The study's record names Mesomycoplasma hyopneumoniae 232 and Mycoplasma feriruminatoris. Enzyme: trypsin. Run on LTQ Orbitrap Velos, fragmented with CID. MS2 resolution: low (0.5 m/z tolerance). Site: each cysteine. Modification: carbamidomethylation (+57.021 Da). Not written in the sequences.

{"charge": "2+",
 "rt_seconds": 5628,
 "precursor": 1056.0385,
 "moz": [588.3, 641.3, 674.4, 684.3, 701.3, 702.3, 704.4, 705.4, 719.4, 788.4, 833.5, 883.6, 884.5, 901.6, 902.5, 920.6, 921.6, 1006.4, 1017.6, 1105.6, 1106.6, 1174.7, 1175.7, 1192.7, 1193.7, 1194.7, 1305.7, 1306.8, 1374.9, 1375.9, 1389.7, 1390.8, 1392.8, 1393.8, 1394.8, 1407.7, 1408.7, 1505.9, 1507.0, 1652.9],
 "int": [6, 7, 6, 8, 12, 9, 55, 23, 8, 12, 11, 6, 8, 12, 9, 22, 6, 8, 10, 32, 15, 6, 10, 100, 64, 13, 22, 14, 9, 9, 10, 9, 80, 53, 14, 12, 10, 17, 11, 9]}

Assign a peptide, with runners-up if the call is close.
AGTNDFISLSANSEPSFLIK - secure, 99%

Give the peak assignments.
b_6-H2O 588.3, b_7-H2O 701.3, y_6 704.4, y_6 isotope 705.4, b_7 719.4, b_8-H2O 788.4, y_7 833.5, y_16^2 884.5, b_9-H2O 901.6, y_8 920.6, y_8 isotope 921.6, b_10 1006.4, y_9-NH3 1017.6, y_10 1105.6, y_10 isotope 1106.6, y_11-NH3 1175.7, y_11 1192.7, y_11 isotope 1193.7, y_12 1305.7, y_12 isotope 1306.8, b_14-H2O 1389.7, b_14-H2O isotope 1390.8, y_13 1392.8, y_13 isotope 1393.8, b_14 1407.7, b_14 isotope 1408.7, y_14 1505.9, y_14 isotope 1507.0, y_15 1652.9